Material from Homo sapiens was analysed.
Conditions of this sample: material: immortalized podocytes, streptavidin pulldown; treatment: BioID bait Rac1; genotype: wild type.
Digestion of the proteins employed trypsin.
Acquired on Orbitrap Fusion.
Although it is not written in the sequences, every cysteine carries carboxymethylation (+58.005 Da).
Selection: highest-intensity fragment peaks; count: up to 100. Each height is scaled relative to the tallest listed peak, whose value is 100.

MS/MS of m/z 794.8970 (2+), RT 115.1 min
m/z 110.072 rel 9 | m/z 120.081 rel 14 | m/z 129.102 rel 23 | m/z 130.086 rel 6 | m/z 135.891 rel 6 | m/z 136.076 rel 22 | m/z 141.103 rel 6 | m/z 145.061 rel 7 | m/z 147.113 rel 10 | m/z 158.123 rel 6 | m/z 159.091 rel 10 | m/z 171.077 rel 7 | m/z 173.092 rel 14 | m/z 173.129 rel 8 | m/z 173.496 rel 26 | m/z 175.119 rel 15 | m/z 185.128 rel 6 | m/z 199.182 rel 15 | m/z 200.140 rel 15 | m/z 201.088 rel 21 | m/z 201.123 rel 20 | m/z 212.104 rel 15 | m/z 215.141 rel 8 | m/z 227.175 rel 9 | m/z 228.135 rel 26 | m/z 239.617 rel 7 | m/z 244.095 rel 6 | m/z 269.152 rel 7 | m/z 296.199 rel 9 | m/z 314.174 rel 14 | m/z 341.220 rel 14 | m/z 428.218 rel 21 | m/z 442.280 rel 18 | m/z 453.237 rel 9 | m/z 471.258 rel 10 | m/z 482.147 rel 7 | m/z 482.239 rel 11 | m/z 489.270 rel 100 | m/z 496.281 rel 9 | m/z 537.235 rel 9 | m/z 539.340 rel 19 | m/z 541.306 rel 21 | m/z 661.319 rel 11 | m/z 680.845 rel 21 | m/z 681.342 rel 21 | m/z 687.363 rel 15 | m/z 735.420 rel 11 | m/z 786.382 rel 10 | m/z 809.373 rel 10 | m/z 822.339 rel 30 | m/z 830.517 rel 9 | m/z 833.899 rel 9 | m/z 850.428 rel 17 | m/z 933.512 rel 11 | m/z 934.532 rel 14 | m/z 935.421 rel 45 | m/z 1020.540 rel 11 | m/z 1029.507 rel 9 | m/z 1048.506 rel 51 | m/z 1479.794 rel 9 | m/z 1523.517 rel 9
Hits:
1. AEINILLCGDPGTSK	near certain, 99%
PTMs: only the fixed ones; Formula: C67H113N17O25S; Monoisotopic mass: 1587.7814 Da; Intensity explained: 43%; Source protein: DNA replication licensing factor MCM4 (MCM4, P33991)
Matched peaks: y1-H2O (129.10) | y1-NH3 (130.09) | y1 (147.11) | a2 (173.09) | b2 (201.09) | b3 (314.17) | internal INI (341.22) | b4 (428.22) | y5-H2O (471.26) | y5 (489.27) | b5 (541.31) | y7 (661.32) | precursor-NH3²⁺ (786.38) | y8 (822.34) | y9 (935.42) | y10 (1048.51)